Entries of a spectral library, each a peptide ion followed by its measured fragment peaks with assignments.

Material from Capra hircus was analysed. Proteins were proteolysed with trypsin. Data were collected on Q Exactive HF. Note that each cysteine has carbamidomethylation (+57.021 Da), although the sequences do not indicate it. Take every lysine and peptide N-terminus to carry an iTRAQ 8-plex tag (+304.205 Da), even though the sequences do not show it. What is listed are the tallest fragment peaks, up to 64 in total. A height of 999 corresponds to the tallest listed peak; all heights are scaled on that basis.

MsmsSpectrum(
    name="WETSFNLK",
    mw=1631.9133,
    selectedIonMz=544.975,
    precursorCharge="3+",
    msms=[(102.05,228,"Imm-E"),(103.05,58),(129.10,82),(130.07,218),(141.09,126),(141.10,129),(143.10,95),(145.10,201),(147.11,238),(153.11,141),(155.12,45),(159.09,151,"Imm-W"),(161.09,62),(163.11,99),(165.12,66),(171.08,98),(195.08,84),(197.13,49),(200.14,139),(201.18,490),(203.18,207),(205.19,70),(207.11,198),(213.09,75),(213.11,41),(215.12,57),(217.10,43),(219.19,479),(221.19,166),(223.20,52),(227.11,76),(229.12,98),(235.11,48),(246.15,78),(262.12,146,"int FN"),(299.10,43),(305.21,258,"tag ion"),(310.67,53),(316.13,41),(349.15,42),(381.71,60),(386.70,51),(388.28,42),(395.70,42),(402.15,76),(447.29,42),(450.31,59),(451.31,999,"y(1)"),(463.29,181,"a(1)"),(490.29,53),(491.29,565,"b(1)"),(564.40,254,"y(2)"),(592.34,76,"a(2)"),(620.33,473,"b(2)"),(661.41,207,"y(3)-NH3"),(678.45,153,"y(3)"),(703.37,214,"b(3)-H2O"),(721.37,164,"b(3)"),(746.38,57),(772.39,118),(790.40,369,"b(4)-H2O"),(808.40,181,"b(4)"),(955.48,63,"b(5)"),(1069.51,42,"b(6)")]
)
Match probability: 0.99

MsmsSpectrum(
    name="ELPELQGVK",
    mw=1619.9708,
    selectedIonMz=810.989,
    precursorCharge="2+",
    msms=[(101.07,52,"Imm-Q"),(110.07,47),(129.10,61,"int GV-CO"),(138.06,74),(139.09,69),(141.09,171),(143.11,51),(145.10,102),(146.92,42),(147.11,174),(149.12,106),(155.08,59),(157.00,41),(157.10,49,"int GV"),(159.10,135),(163.11,57),(175.12,78),(199.11,51),(201.18,246),(203.16,71),(203.18,294),(205.19,123),(219.19,177),(221.19,178),(223.20,96),(227.10,112,"int PE"),(227.42,374),(305.21,125,"tag ion"),(316.91,38),(340.19,49),(368.57,46),(379.05,44),(406.26,105,"a(1)"),(407.10,44),(433.25,43),(434.25,999,"b(1)"),(451.32,235,"y(1)"),(468.25,84,"int PELQ"),(519.34,169,"a(2)"),(535.85,47),(547.34,469,"b(2)"),(607.41,132,"y(3)"),(745.45,47),(770.44,68),(773.43,154,"b(4)"),(858.50,55),(886.51,67,"b(5)"),(1014.57,48,"b(6)"),(1074.64,166,"y(7)"),(1170.65,52,"b(8)"),(1187.71,50,"y(8)"),(1316.73,125)]
)
Match probability: 0.98

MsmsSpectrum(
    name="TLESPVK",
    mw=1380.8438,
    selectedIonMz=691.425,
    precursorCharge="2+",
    msms=[(110.07,67),(127.09,72),(139.09,73),(141.09,240),(141.10,123),(143.11,187),(145.10,362),(147.11,477),(149.12,110),(155.08,73),(157.10,72),(159.10,175),(163.11,196),(165.12,96),(169.13,168),(171.08,193),(188.11,78),(190.15,98),(201.18,999),(203.18,912),(205.19,199),(219.19,493),(221.19,386),(223.20,116),(224.10,79),(233.13,79),(273.16,118),(283.15,74),(305.21,269,"tag ion"),(362.22,295),(376.24,79),(388.25,636),(406.26,562,"b(1)"),(430.26,76),(451.31,704,"y(1)"),(473.34,116),(475.32,101),(491.35,112,"a(2)"),(501.33,181,"b(2)-H2O"),(516.28,115),(519.34,324,"b(2)"),(550.38,67,"y(2)"),(590.34,142),(603.34,66),(620.39,153,"a(3)"),(630.37,113,"b(3)-H2O"),(647.44,472,"y(3)"),(648.38,565,"b(3)"),(699.39,91),(717.40,375,"b(4)-H2O"),(734.47,304,"y(4)"),(735.41,457,"b(4)"),(773.44,78),(814.45,86,"b(5)-H2O"),(845.49,85,"y(5)-H2O"),(863.50,112,"y(5)"),(903.54,89,"a(6)"),(931.54,112,"b(6)"),(976.60,154,"y(6)"),(1059.64,136),(1077.65,616),(1163.66,86),(1221.71,102),(1239.74,99)]
)
Match probability: 0.99

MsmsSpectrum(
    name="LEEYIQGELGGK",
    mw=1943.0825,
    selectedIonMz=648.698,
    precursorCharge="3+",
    msms=[(101.07,210,"Imm-Q"),(102.06,181,"Imm-E"),(136.08,727,"Imm-Y"),(141.09,161),(145.10,189),(147.11,225),(159.10,186),(171.12,210),(171.21,136),(201.18,365),(203.18,246),(205.19,200),(205.89,137),(219.19,295),(221.20,158),(227.41,627),(305.21,179,"tag ion"),(345.17,126),(362.23,150),(388.25,287),(406.26,288),(418.29,377,"b(1)"),(451.31,319,"y(1)"),(501.33,158),(508.34,225,"y(2)"),(519.34,337,"a(2)"),(547.33,317,"b(2)"),(565.35,778,"y(3)"),(620.39,270),(630.36,142),(676.38,999,"b(3)"),(677.37,202),(811.45,341,"a(4)"),(839.45,898,"b(4)"),(952.52,220,"b(5)"),(1137.60,153,"b(7)"),(1826.23,140)]
)
Match probability: 0.99

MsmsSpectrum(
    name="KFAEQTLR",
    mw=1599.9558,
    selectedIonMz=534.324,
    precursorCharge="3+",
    msms=[(101.07,165,"Imm-Q"),(102.06,130,"Imm-E"),(110.07,380),(112.09,126,"Imm-R-NH3"),(136.08,88),(139.09,191),(141.09,236),(141.10,107),(143.11,132),(145.10,297),(147.11,376),(149.12,108),(153.11,237),(157.10,146),(158.09,256,"y(1)-NH3"),(159.10,325),(163.11,371),(165.12,148),(171.40,88),(175.12,989,"y(1)"),(187.15,106),(201.18,999),(203.18,625),(205.19,313),(219.19,465),(221.19,277),(227.41,123),(271.18,113,"y(2)-NH3"),(288.21,92,"y(2)"),(304.23,113),(305.21,305),(322.23,135),(323.22,93),(369.26,595,"b(1)²⁺"),(420.24,122),(428.80,214),(442.79,306,"b(2)²⁺"),(451.31,136),(478.31,308,"b(3)²⁺"),(480.95,95),(500.28,83,"y(4)-NH3"),(517.31,261,"y(4)"),(542.83,256,"b(4)²⁺"),(606.86,180,"b(5)²⁺"),(618.34,95),(646.35,185,"y(5)"),(648.87,374,"b(6)-NH3²⁺"),(649.39,147),(690.88,98),(691.39,108),(717.38,388,"y(6)"),(718.92,108),(719.42,108),(720.93,149),(729.93,101),(864.46,621,"y(7)"),(874.45,149),(992.55,384),(1078.57,221),(1148.64,111),(1154.65,185),(1156.65,93),(1296.76,244,"b(6)-NH3"),(1316.75,103)]
)
Match probability: 0.99